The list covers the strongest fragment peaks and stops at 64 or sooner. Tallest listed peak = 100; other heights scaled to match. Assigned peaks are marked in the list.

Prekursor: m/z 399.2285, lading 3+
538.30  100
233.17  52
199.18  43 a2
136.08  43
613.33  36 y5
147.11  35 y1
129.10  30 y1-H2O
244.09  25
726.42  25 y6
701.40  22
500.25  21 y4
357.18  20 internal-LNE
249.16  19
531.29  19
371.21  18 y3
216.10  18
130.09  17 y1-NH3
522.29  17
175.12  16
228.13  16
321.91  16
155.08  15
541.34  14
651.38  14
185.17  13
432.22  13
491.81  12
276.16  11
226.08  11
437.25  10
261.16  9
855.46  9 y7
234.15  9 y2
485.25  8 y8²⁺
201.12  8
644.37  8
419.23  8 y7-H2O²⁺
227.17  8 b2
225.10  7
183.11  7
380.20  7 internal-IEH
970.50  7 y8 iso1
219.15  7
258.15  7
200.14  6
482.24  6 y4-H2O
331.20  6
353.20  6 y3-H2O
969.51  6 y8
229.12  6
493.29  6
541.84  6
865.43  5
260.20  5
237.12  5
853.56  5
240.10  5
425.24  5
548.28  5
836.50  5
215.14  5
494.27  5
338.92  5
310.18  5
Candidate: ILNEIIEHSK
Match confidence: almost certain
PTMs: none; Molecular formula: C53H90N14O17; Calculated mass: 1194.6608 Da; Precursor mass error: +2.4 ppm; Matched intensity: 34%; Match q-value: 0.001; Neutral mass: 1194.664 Da; Termini: one end was not made by the enzyme; Order not fixed by the main ion series: none

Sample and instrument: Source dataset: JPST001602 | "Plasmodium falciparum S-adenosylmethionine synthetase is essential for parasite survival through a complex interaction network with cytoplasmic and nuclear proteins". The study characterises S-adenosylmethionine synthetase (PfSAMS) of Plasmodium falciparum with a conditional knockdown and proximity-dependent biotin identification (BioID). Parasite lines expressing PfSAMS fused to GFP-BirA were biotin-labelled, and biotinylated proteins from schizonts or gametocytes were enriched on streptavidin and compared with controls to define the PfSAMS interaction network. Experimental condition: organism: Plasmodium falciparum; strain: NF54; extract: streptavidin pull-down of biotinylated proteins; method: nanoLC-MS/MS Orbitrap Exploris 480 DDA positive mode. Protease: trypsin. The fragmentation method was HCD.